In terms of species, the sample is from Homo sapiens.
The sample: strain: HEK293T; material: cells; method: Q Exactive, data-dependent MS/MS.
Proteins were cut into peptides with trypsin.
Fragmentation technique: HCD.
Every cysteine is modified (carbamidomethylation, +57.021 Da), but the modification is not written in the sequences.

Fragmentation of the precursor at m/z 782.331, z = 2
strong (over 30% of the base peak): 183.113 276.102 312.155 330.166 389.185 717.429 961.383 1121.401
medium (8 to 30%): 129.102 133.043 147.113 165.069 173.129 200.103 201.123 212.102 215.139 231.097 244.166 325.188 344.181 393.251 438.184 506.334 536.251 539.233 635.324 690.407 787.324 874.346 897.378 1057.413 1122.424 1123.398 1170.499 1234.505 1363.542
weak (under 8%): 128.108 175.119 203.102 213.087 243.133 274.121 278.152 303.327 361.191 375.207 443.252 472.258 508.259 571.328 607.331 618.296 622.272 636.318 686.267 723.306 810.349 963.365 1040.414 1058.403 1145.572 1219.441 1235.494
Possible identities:
* VTELCSSTM[+15.9949]TCMK [0.99]
Calculated monoisotopic mass: 1562.6449 Da
Intensity explained: 56%
Backbone bonds with an ion: 11 of 12
Source protein: Rab proteins geranylgeranyltransferase component A 2 (CHML, P26374)
Position in protein: 491-503
Measured neutral mass: 1562.647 Da
Residues whose order the peaks leave open: V1-T2
Fragment matches: b3-H2O (312.155) | y8 (961.383) | y9 (1121.401) | b2-H2O (183.113) | b3 (330.166) | a2 (173.129) | y9-CH4SO (1057.413) | y8-CH4SO (897.378) | y7 (874.346) | b2 (201.123) | y10 (1234.505) | y11 (1363.542) | y1 (147.113) | int(TE) (231.097) | immonium C(cam) (133.043) | y4 (539.233) | int(TEL) (344.181) | y10-CH4SO (1170.499) | y3 (438.184) | y6 (787.324) | int(EL-CO) (215.139) | y1-H2O (129.102) | y5 (686.267) | b4 (443.252) | y7-CH4SO (810.349) | int(EL) (243.133) | y2 (278.152) | int(TE-CO) (203.102) | int(LC) (274.121) | y5-CH4SO (622.272) | int(TE-H2O) (213.087)